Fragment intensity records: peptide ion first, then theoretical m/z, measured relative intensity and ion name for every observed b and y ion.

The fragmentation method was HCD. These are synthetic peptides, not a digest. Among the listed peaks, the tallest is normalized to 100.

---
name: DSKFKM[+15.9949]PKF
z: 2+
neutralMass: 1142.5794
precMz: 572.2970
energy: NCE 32
mass: [166.09, 203.07, 294.18, 331.16, 391.23, 471.27, 478.23, 489.76, 514.78, 538.27, 606.32, 666.36, 753.36, 813.43, 941.53]
ab: [15, 11, 26, 20, 66, 47, 29, 63, 91, 24, 19, 44, 22, 100, 8]
assignment: ["y1", "b2", "y2", "b3", "y3", "y7^2+", "b4", "b8^2+", "y8^2+", "y4", "b5", "y5", "b6", "y6", "y7"]

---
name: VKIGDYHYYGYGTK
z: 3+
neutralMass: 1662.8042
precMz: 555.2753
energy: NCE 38
mass: [147.11, 228.17, 248.16, 305.18, 341.25, 407.22, 468.25, 494.73, 525.27, 576.26, 633.77, 662.29, 688.33, 718.83, 782.88, 813.43, 851.39, 988.45, 1151.52, 1323.56]
ab: [100, 38, 40, 63, 15, 5, 24, 55, 74, 33, 6, 45, 76, 38, 6, 6, 99, 28, 6, 10]
assignment: ["y1", "b2", "y2", "y3", "b3", "b7^2+", "y4", "y8^2+", "y5", "y9^2+", "y10^2+", "y11^2+", "y6", "y12^2+", "y13^2+", "b7", "y7", "y8", "y9", "y11"]

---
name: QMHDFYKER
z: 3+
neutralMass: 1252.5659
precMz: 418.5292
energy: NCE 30
mass: [175.12, 216.63, 298.16, 304.16, 371.70, 429.21, 432.26, 497.74, 512.19, 540.23, 563.26, 595.32, 742.39, 857.42]
ab: [36, 7, 13, 56, 35, 23, 100, 56, 2, 1, 6, 57, 24, 24]
assignment: ["y1", "y3^2+", "y4^2+", "y2", "y5^2+", "y6^2+", "y3", "y7^2+", "b4", "b8^2+", "y8^2+", "y4", "y5", "y6"]

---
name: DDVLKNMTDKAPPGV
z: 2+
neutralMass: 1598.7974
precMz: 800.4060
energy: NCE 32
mass: [118.09, 231.06, 272.16, 330.13, 369.21, 440.25, 443.21, 568.35, 571.31, 579.30, 635.84, 664.83, 683.37, 685.35, 742.89, 784.42, 816.39, 915.46, 1029.50, 1032.47, 1157.60, 1160.56, 1231.60]
ab: [3, 5, 24, 27, 100, 4, 6, 2, 1, 6, 2, 5, 2, 6, 1, 2, 2, 2, 5, 2, 3, 2, 8]
assignment: ["y1", "b2", "y3", "b3", "y4", "y5", "b4", "y6", "b5", "y11^2+", "y12^2+", "b12^2+", "y7", "b6", "y14^2+", "y8", "b7", "y9", "y10", "b9", "y11", "b10", "b11"]

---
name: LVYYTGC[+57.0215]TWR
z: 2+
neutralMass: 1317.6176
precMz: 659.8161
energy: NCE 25
mass: [175.12, 213.16, 361.20, 376.22, 390.68, 462.25, 472.21, 539.29, 553.74, 603.27, 622.28, 640.33, 679.30, 780.35, 943.41, 1106.47, 1205.54]
ab: [3, 52, 3, 22, 2, 3, 3, 3, 27, 2, 5, 3, 36, 69, 52, 100, 4]
assignment: ["y1", "b2", "y2", "b3", "y6^2+", "y3", "y7^2+", "b4", "y8^2+", "y9^2+", "y4", "b5", "y5", "y6", "y7", "y8", "y9"]

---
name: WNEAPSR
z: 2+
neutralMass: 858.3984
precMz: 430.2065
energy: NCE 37
mass: [175.12, 262.15, 301.13, 359.20, 430.24, 559.28, 673.33]
ab: [51, 8, 5, 81, 100, 59, 77]
assignment: ["y1", "y2", "b2", "y3", "y4", "y5", "y6"]

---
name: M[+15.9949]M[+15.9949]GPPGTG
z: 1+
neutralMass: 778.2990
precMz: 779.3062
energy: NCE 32
mass: [295.08, 331.16, 352.10, 428.21, 485.24, 603.23, 704.27]
ab: [18, 14, 12, 100, 34, 5, 7]
assignment: ["b2", "y4", "b3", "y5", "y6", "b6", "b7"]

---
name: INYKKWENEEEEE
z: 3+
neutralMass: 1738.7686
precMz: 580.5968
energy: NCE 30
mass: [148.06, 228.13, 277.10, 391.20, 481.76, 519.29, 538.78, 603.30, 647.39, 667.82, 732.34, 796.86, 833.47, 962.51, 1205.59, 1334.64]
ab: [100, 33, 5, 7, 2, 2, 3, 5, 3, 18, 30, 19, 3, 4, 2, 2]
assignment: ["y1", "b2", "y2", "b3", "b7^2+", "b4", "b8^2+", "b9^2+", "b5", "b10^2+", "b11^2+", "b12^2+", "b6", "b7", "b9", "b10"]

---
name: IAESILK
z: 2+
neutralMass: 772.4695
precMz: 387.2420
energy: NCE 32
mass: [147.11, 185.13, 260.20, 314.17, 373.28, 401.20, 460.31, 514.29, 589.36, 660.39]
ab: [27, 23, 64, 2, 10, 22, 29, 3, 35, 100]
assignment: ["y1", "b2", "y2", "b3", "y3", "b4", "y4", "b5", "y5", "y6"]